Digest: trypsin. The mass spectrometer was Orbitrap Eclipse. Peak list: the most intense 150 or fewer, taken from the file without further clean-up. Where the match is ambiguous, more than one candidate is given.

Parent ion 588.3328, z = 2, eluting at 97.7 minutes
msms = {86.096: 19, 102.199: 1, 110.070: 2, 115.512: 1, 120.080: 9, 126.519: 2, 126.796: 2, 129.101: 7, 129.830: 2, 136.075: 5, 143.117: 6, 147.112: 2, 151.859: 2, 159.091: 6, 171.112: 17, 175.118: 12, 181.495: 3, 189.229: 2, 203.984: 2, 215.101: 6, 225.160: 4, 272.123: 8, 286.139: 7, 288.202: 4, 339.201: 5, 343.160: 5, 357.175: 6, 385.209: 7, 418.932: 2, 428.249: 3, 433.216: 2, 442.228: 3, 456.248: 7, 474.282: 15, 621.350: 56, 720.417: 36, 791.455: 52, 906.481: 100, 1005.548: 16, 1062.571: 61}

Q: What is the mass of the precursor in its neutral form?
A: 1174.651 Da, which is the difference m/z − 1.00728 multiplied by 2.

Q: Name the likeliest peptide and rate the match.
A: LGVDAVFWLR
Posterior probability: 99%

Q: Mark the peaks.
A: L/I immonium at 86.096 | F immonium at 120.080 | a2 at 143.117 | W immonium at 159.091 | b2 at 171.112 | y1 at 175.118 | internal VD at 215.101 | internal GVD at 272.123 | internal VDA at 286.139 | y2 at 288.202 | internal GVDA at 343.160 | b4 at 385.209 | a5 at 428.249 | b5 at 456.248 | y3 at 474.282 | y4 at 621.350 | y5 at 720.417 | y6 at 791.455 | y7 at 906.481 | y8 at 1005.548 | y9 at 1062.571

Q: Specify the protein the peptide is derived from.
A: Exonuclease 1 (TGME49_212250, S8G5D9), residues 29 to 38.

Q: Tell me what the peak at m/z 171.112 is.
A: m/z 171.112 is assigned as b2, that is, the first 2 residues (LG), charge 1+.

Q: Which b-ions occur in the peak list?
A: b2, b4 and b5.

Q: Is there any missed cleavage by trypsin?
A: None.